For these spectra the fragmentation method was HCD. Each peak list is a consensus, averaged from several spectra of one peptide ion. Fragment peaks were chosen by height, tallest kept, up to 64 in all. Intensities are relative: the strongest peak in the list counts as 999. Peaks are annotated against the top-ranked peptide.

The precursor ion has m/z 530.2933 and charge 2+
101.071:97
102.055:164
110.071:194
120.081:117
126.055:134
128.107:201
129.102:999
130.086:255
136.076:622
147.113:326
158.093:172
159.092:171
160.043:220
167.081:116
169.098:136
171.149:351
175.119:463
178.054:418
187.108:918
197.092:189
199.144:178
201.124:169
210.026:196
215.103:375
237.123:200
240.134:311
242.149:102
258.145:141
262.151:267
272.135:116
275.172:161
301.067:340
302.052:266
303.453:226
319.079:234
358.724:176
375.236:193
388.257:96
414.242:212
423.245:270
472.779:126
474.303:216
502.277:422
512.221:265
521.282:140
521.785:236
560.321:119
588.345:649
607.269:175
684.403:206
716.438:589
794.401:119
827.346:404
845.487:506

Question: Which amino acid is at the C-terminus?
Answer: R (arginine).

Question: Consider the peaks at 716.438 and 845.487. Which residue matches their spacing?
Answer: The observed gap, 129.049, agrees with the residue mass of glutamate (E), 129.043.

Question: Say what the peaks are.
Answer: 175.119 [y1] | 262.151 [y2] | 375.236 [y3] | 474.303 [y4] | 588.345 [y5] | 716.438 [y6] | 358.724 [y6(2+)] | 845.487 [y7] | 423.245 [y7(2+)] | 472.779 [y8(2+)] | 215.103 [b2] | 158.093 [y1-NH3] | 414.242 [y7-H2O(2+)] | 197.092 [b2-H2O] | 187.108 [a2] | 521.785 [precursor-NH3(2+)] | 102.055 [imm(E)]

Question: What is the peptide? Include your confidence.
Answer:
- DVEKNVLSR, secure

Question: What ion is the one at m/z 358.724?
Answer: The annotation at m/z 358.724 is y6(2+), which stands for the last 6 residues (KNVLSR), charge 2+.

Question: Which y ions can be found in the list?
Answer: y1, y2, y3, y4, y5, y6, y7 and y8.

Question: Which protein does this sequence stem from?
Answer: Formyltetrahydrofolate deformylase (purU, P37051), residues 252 to 260.

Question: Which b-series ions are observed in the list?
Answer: b2.